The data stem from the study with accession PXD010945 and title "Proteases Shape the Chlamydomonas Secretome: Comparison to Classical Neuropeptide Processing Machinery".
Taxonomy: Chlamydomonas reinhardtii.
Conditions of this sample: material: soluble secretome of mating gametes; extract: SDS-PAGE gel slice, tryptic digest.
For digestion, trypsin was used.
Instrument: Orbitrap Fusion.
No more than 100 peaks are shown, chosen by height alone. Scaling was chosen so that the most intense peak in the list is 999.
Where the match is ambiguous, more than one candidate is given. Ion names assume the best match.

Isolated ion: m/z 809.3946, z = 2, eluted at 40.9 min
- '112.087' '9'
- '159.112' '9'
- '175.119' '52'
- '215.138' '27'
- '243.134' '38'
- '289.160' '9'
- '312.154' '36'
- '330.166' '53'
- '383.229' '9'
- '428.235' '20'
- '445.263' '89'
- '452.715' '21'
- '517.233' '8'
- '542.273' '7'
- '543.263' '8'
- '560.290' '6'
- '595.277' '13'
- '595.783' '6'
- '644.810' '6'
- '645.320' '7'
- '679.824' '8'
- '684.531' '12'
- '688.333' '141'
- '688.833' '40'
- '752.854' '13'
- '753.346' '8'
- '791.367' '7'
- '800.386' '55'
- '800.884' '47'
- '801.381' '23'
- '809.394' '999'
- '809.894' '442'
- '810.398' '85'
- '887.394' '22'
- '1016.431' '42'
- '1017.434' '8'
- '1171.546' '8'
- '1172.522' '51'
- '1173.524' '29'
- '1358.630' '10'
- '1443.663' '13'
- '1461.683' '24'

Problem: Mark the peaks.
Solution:
  112.087 imm(R-NH3)
  175.119 y_1
  215.138 a_2
  243.134 b_2
  312.154 b_3-H2O
  330.166 b_3
  428.235 y_3-NH3
  445.263 y_3
  452.715 y_7++
  517.233 y_8++
  542.273 y_4-H2O
  543.263 y_4-NH3
  560.290 y_4
  595.277 y_10++
  595.783 y_10++ isotope
  644.810 y_11++
  679.824 y_12-NH3++
  688.333 y_12++
  688.833 y_12++ isotope
  752.854 y_13++
  800.386 prec-H2O++
  800.884 prec-H2O++ isotope
  801.381 prec-H2O++ 2nd isotope
  809.394 prec++
  809.894 prec++ isotope
  810.398 prec++ 2nd isotope
  887.394 y_7-NH3
  1016.431 y_8-NH3
  1017.434 y_8-NH3 isotope
  1171.546 y_10-H2O
  1172.522 y_10-NH3
  1173.524 y_10-NH3 isotope
  1358.630 y_12-NH3
  1443.663 b_13

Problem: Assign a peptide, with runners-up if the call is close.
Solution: {"LESVGVENTEDNRR": "99%"}